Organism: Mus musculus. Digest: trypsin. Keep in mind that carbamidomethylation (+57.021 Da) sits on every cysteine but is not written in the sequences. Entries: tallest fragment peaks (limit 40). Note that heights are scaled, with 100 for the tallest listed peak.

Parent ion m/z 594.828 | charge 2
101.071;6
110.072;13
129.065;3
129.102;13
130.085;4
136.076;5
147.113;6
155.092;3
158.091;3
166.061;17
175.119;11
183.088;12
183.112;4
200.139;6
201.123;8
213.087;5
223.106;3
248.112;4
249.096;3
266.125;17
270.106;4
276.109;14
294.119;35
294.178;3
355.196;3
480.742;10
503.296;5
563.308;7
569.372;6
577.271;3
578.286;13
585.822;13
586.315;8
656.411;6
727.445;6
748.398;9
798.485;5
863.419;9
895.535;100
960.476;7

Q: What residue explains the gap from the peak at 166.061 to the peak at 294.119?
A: Delta = 128.058; match: glutamine (Q) (residue mass 128.059).

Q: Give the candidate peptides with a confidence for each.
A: (fo)-HQPAASPVVVR
Assignment confidence: 90%

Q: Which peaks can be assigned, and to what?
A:
mz,ion
895.535,y9
294.119,b2
266.125,a2
166.061,b1
276.109,b2-H2O
585.822,parent-H2O^2+
110.072,immonium H
175.119,y1
586.315,parent-NH3^2+
101.071,immonium Q
727.445,y7
569.372,y5
656.411,y6
798.485,y8
503.296,y10-H2O^2+
158.091,y1-NH3
355.196,internal ASPV

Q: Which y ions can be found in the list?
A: y1, y5, y6, y7, y8 and y9.

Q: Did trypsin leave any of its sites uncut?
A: There are none.

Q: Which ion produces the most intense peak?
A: The ion y9 accounts for m/z 895.535: the last 9 residues (PAASPVVVR), charge 1+.

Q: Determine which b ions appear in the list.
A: b1 and b2.